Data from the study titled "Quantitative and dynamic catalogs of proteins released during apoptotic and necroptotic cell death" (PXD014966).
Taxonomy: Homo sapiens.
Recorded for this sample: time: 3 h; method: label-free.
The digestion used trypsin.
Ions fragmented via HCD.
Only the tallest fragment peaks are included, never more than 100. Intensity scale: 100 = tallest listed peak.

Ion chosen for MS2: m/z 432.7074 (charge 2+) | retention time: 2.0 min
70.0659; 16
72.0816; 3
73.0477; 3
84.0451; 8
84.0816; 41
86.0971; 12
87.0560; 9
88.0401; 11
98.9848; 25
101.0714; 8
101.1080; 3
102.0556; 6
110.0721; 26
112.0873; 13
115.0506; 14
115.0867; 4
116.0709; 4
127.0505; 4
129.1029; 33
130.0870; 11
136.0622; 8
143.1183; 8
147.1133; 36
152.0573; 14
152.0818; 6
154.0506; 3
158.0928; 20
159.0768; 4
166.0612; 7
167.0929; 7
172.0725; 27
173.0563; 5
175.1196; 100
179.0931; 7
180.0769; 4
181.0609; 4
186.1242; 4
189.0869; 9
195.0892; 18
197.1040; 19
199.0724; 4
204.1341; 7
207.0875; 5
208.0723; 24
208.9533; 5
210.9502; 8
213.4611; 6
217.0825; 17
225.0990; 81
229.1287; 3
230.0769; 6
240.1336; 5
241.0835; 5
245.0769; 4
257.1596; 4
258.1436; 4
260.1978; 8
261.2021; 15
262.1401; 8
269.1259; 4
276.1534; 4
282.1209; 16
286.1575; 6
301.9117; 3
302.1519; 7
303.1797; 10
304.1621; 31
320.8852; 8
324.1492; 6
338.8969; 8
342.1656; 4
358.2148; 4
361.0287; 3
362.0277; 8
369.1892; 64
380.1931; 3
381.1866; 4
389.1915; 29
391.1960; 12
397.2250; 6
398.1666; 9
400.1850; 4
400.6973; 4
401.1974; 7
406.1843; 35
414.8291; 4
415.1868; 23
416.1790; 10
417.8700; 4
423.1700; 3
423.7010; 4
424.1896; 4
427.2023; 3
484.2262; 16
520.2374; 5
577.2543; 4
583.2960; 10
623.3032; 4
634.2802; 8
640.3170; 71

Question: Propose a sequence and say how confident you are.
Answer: SHGVGHDR
Confidence: firm
Next best: nothing close

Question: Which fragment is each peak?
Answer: [(72.0816, "immonium V"), (88.0401, "immonium D"), (110.0721, "immonium H"), (112.0873, "immonium R-NH3"), (158.0928, "y1-NH3"), (175.1196, "y1"), (197.1040, "a2"), (207.0875, "b2-H2O"), (225.0990, "b2"), (282.1209, "b3"), (381.1866, "b4"), (389.1915, "y7²⁺"), (423.7010, "parent-H2O²⁺"), (424.1896, "parent-NH3²⁺"), (427.2023, "y3"), (484.2262, "y4"), (583.2960, "y5"), (640.3170, "y6")]